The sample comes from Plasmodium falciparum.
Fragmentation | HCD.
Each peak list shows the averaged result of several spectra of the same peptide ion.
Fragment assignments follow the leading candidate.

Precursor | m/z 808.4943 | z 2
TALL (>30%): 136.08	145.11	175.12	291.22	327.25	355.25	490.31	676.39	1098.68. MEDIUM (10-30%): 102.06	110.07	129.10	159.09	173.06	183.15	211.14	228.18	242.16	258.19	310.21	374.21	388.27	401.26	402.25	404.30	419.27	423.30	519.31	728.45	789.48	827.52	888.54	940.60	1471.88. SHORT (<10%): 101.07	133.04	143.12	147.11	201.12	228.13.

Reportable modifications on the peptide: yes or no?
Yes, modified as follows: an iTRAQ 4-plex tag on the N-terminus and an iTRAQ 4-plex tag on K11.

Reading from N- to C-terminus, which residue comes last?
Lysine, written K.

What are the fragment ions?
101.07 [imm(Q)], 136.08 [imm(Y)], 145.11 [intact tag], 159.09 [imm(W)], 183.15 [internal PI-CO], 211.14 [internal PI], 242.16 [b1+], 291.22 [y1+], 310.21 [internal PIV], 327.25 [a2+], 355.25 [b2+], 374.21 [internal LYP], 401.26 [y2-H2O+], 402.25 [y2-NH3+], 419.27 [y2+], 423.30 [internal PIVL], 490.31 [y3+], 676.39 [y4+], 728.45 [b5+], 789.48 [y5+], 827.52 [b6+], 888.54 [y6+], 940.60 [b7+], 1098.68 [y8+]

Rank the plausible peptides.
(itraq4)-PLYPIVLWAQK(itraq4)
Estimated confidence: 99%

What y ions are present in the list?
y1, y2, y3, y4, y5, y6 and y8.

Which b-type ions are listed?
b1, b2, b5, b6 and b7.